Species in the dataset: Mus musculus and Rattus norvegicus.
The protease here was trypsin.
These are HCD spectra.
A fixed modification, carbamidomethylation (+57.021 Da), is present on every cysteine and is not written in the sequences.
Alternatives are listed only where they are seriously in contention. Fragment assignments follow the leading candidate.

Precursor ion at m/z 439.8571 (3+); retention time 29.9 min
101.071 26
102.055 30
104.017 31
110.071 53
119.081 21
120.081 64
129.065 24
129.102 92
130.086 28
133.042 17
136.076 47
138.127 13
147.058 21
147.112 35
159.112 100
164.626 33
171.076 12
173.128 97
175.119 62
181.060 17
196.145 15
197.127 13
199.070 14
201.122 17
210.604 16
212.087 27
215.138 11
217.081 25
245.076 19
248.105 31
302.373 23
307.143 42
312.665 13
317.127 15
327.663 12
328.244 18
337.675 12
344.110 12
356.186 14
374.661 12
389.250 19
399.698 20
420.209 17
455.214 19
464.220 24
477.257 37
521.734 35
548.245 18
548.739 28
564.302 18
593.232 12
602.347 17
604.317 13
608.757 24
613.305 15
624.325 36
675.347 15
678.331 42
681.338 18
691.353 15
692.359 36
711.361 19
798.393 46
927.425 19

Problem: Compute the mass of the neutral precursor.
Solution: Neutral mass: 1316.549 Da; formula: (m/z − 1.00728) × 3.

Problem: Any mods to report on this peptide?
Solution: Yes. Modification list: methylation on K9.

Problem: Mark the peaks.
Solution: 175.119 (y1), 477.257 (y3), 624.325 (y4), 312.665 (y4(2+)), 711.361 (y5), 356.186 (y5(2+)), 798.393 (y6), 399.698 (y6(2+)), 927.425 (y7), 464.220 (y7(2+)), 608.757 (y9(2+)), 455.214 (y7-H2O(2+)), 102.055 (immonium E), 120.081 (immonium F), 133.042 (immonium C(cam))

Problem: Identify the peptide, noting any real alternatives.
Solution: TCEESSFCK(me)R (90%)